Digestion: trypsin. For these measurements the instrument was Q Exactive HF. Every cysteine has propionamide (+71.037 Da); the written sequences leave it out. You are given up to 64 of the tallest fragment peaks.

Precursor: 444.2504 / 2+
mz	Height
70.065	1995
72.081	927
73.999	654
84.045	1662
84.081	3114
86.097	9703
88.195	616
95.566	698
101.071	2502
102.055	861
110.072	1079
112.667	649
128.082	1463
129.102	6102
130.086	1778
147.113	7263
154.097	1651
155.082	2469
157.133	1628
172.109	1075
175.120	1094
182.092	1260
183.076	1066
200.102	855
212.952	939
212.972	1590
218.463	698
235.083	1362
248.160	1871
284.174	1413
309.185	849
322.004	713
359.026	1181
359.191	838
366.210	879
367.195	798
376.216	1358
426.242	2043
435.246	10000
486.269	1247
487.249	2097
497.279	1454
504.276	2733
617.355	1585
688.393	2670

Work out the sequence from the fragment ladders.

The precursor m/z of 444.2504 at charge 2+ translates to a neutral mass of 886.486 Da.

Beginning at water plus a proton (19.018), read the y ions from the C-terminus:
y1 147.113: +128.095 = K
y2 248.160: +101.047 = T
y3 376.216: +128.056 = Q
y4 504.276: +128.060 = Q
y5 617.355: +113.079 = L/I
y6 688.393: +71.038 = A
Subtract the last y ion from the whole peptide (MH+): 199.10 = a gap consistent with A + Q

From these steps alone: <gap 199.10>ALQQTK. I and L are not distinguished.

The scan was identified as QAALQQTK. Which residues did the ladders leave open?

- QA: calculated 199.096, observed 199.10
Total: 886.487 Da calculated, 886.486 Da from the precursor.

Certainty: 0.99
Labelled peaks:
immonium Q-NH3 84.045
immonium K-NH3 84.081
immonium L/I 86.097
a(1) 101.071
y(1)-H2O 129.102
y(1)-NH3 130.086
y(1) 147.113
a(2) 172.109
b(2)-H2O 182.092
b(2)-NH3 183.076
b(2) 200.102
y(2) 248.160
y(5)(2+) 309.185
y(3)-NH3 359.191
b(4)-H2O 366.210
b(4)-NH3 367.195
y(3) 376.216
precursor-H2O(2+) 435.246
y(4)-H2O 486.269
y(4)-NH3 487.249
y(4) 504.276
y(5) 617.355
y(6) 688.393